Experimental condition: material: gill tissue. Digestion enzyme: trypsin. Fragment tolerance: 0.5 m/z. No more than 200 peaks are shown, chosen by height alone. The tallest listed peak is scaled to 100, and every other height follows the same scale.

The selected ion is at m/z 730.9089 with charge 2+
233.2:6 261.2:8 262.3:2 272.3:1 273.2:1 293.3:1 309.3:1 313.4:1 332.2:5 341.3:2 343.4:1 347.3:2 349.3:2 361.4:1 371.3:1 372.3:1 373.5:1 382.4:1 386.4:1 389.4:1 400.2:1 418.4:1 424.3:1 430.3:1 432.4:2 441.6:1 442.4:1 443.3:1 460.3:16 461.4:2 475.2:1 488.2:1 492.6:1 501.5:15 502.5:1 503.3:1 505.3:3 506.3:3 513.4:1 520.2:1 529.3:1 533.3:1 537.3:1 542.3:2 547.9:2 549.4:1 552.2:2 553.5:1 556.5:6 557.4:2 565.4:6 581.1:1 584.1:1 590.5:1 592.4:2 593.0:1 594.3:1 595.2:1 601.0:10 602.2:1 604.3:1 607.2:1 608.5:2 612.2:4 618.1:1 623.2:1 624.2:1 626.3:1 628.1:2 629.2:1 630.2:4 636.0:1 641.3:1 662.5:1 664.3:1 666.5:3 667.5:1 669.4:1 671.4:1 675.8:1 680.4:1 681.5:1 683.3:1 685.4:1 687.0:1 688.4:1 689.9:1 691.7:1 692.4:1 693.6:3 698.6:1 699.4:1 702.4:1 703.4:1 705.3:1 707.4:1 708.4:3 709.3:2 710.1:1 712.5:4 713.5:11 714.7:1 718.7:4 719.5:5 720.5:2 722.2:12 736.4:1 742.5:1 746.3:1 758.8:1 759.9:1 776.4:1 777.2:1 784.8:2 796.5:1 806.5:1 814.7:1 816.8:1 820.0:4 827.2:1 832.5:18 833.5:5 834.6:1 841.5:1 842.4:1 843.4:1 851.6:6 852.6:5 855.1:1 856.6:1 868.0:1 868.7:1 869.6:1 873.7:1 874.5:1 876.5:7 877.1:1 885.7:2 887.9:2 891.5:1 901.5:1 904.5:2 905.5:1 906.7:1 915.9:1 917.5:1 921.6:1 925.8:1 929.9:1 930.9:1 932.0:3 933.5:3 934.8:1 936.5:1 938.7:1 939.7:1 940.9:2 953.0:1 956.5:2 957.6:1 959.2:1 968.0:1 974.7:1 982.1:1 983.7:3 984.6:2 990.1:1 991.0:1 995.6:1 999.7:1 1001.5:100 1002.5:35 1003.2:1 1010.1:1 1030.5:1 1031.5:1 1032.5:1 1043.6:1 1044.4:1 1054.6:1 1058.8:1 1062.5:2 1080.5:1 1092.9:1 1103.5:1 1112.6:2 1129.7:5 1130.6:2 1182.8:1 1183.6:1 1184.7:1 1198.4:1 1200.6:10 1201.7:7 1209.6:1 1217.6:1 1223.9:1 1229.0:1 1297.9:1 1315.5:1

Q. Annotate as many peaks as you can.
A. 505.3 (y5+); 719.5 (y7+); 904.5 (y9+); 1001.5 (y10+); 501.5 (y10++); 1129.7 (y11+); 565.4 (y11++); 1200.6 (y12+); 601.0 (y12++); 261.2 (b2+); 332.2 (b3+); 460.3 (b4+); 983.7 (y10-H2O+); 233.2 (a2+); 722.2 (prec-H2O++); 461.4 (b4+ isotope); 720.5 (y7+ isotope); 905.5 (y9+ isotope); 1002.5 (y10+ isotope); 1130.6 (y11+ isotope)

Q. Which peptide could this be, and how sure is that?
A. FIAQPANTLSGTLK (very high)

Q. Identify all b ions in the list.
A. b2, b3 and b4.